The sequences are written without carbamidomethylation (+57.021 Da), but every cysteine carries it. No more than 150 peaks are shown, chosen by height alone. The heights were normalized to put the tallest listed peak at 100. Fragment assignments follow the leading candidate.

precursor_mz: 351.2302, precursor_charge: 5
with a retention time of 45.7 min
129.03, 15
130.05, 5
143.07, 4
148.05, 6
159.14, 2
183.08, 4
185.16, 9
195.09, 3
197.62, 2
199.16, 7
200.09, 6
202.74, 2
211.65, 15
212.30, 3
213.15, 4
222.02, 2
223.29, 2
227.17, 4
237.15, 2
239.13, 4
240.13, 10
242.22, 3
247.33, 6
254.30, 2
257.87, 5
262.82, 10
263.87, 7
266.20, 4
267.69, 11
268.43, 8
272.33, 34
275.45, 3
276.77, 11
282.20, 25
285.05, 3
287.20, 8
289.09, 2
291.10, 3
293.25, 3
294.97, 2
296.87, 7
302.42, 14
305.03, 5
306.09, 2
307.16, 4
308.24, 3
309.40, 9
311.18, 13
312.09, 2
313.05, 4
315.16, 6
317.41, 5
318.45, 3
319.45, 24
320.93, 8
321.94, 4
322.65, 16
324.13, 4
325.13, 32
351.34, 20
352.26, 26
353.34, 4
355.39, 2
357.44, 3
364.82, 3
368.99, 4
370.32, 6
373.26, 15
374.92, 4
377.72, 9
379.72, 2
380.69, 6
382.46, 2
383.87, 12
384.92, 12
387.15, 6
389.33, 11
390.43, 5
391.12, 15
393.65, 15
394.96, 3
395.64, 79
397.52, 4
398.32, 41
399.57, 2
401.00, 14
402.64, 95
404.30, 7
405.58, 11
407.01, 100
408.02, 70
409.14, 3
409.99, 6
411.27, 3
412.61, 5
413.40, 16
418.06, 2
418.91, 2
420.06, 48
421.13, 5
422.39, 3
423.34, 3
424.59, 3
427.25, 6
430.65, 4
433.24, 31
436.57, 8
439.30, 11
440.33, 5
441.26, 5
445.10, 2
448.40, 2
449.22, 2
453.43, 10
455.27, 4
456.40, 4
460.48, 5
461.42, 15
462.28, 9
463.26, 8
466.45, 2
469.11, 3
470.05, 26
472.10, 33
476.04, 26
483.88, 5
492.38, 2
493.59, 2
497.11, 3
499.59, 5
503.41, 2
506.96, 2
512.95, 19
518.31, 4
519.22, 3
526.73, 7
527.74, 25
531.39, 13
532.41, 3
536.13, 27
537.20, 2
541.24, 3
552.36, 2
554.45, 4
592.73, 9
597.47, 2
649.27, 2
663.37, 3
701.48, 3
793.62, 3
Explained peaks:
y1	148.05
y4	531.39
y6	701.48
y7 3+	272.33
y8 2+	472.10
y10 2+	592.73
y10 3+	395.64
y11 3+	433.24
b8 2+	470.05
b3-NH3	311.18
b4-NH3	439.30
y4 isotope	532.41
Putative peptide: KAQKLIQKLGLKRVE
Assignment confidence: 0.99
Could also be: none found
Modified residues: none
Molecular formula: C79H146N24O20
Theoretical neutral mass: 1751.1145 Da
Error: +0.1 ppm
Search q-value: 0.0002
Protein: Nascent polypeptide-associated complex subunit alpha (egd2, P87147)
Order not shown by the fragments: K1-K4, I6-Q7, G10-L11, K12-V14

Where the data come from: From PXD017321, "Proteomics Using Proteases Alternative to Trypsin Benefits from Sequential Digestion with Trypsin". Sample species: Schizosaccharomyces pombe OY26. Conditions of this sample: strain: oy26; material: whole cell lysate; extract: in-gel digest with GluC. Protease: Glu-C. MS2 spectra: CID, acquired on LTQ Orbitrap Elite. The fragment scans are low resolution (about ±0.5 m/z).